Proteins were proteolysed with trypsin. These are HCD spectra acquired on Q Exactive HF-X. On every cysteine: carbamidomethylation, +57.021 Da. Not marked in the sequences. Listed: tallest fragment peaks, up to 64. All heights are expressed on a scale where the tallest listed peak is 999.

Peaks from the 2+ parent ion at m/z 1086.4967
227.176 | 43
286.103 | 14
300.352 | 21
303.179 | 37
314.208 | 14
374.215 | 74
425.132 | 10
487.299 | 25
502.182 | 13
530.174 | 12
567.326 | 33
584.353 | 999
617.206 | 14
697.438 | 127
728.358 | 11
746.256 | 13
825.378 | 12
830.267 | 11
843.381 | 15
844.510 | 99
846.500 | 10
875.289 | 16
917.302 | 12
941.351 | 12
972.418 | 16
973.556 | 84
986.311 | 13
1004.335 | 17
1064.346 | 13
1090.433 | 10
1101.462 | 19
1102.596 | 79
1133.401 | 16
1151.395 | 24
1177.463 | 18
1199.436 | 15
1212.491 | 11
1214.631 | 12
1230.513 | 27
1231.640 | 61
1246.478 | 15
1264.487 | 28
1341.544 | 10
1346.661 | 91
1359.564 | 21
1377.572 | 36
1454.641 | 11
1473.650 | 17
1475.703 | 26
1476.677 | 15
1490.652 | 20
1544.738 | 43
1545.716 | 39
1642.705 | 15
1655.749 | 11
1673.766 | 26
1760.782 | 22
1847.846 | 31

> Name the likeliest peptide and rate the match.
{"LLSSES[+79.9663]EDEEEFIPLAQR": "very likely, 95%"}

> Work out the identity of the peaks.
227.176 = b2, 303.179 = y2, 314.208 = b3, 374.215 = y3, 487.299 = y4, 567.326 = y5-NH3, 584.353 = y5, 697.438 = y6, 843.381 = b8-H3PO4, 844.510 = y7, 941.351 = b8, 972.418 = b9-H3PO4, 973.556 = y8, 1101.462 = b10-H3PO4, 1102.596 = y9, 1199.436 = b10, 1230.513 = b11-H3PO4, 1231.640 = y10, 1346.661 = y11, 1377.572 = b12-H3PO4, 1475.703 = y12, 1490.652 = b13-H3PO4, 1544.738 = y13-H3PO4, 1642.705 = y13, 1673.766 = y14-H3PO4, 1847.846 = y16-H3PO4